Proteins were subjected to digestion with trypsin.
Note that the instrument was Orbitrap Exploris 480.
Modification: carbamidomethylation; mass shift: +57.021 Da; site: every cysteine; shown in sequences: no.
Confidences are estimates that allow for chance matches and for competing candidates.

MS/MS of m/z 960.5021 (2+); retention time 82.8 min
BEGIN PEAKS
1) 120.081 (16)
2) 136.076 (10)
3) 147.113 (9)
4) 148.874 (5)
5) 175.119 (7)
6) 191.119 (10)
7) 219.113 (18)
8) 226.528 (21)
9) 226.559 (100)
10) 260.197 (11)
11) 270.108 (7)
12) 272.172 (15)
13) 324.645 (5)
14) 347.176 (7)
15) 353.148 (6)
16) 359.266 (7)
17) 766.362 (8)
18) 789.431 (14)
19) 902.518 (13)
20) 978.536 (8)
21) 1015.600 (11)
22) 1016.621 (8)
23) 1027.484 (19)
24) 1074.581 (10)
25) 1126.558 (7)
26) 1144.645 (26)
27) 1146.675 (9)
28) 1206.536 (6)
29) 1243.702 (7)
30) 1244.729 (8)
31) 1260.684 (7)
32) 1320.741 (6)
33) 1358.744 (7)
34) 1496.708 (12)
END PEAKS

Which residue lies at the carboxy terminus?
Lysine, i.e. K.

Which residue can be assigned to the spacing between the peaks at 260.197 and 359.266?
Delta = 99.069; match: valine (V) (residue mass 99.068).

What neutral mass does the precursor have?
Neutral mass: 1918.990 Da; formula: (m/z − 1.00728) × 2.

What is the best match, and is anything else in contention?
  FAAGSENVELLTDDVVLK 99%

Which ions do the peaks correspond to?
imm F 120.081 | y1 147.113 | a2 191.119 | b2 219.113 | y2 260.197 | b4 347.176 | y3 359.266 | y7 789.431 | y8 902.518 | y9 1015.600 | y10 1144.645 | y11 1243.702

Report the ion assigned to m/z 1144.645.
m/z 1144.645 is labelled y10, which refers to the last 10 residues (ELLTDDVVLK), charge 1+.

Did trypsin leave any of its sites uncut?
It has none.

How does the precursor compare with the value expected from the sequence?
Compared with the calculated m/z (960.5017), the error amounts to +0.5 ppm.

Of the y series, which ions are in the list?
y1, y2, y3, y7, y8, y9, y10 and y11.